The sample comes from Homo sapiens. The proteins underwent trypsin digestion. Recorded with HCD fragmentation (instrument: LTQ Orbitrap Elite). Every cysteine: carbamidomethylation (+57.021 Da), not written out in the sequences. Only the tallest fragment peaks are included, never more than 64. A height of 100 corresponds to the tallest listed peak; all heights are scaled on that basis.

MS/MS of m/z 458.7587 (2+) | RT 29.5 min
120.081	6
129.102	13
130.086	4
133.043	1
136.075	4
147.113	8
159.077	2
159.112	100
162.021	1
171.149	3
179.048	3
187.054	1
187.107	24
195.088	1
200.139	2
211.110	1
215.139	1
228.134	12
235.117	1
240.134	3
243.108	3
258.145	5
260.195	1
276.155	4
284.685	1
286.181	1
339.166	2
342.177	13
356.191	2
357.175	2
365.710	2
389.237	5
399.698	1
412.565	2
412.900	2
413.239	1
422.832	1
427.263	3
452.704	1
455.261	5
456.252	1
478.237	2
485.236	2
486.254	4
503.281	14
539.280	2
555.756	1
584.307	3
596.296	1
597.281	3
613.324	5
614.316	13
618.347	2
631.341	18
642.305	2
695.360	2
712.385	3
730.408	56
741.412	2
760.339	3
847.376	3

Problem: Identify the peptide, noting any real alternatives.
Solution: SVVQNLEK [99%]

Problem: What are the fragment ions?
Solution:
y1-H2O 129.10
y1-NH3 130.09
y1 147.11
a2 159.11
b2 187.11
internal VQ-CO 200.14
internal VQ 228.13
internal QN 243.11
y2-H2O 258.15
y2 276.16
internal NLE-H2O 339.17
internal VQN 342.18
internal QNL 356.19
internal NLE 357.18
y6 2+ 365.71
y3 389.24
internal VQNL 455.26
internal QNLE 485.24
y4-NH3 486.25
y4 503.28
y5-H2O 613.32
y5-NH3 614.32
y5 631.34
y6 730.41

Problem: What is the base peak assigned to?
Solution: m/z 159.112 is a2: the first 2 residues (SV), charge 1+, minus CO.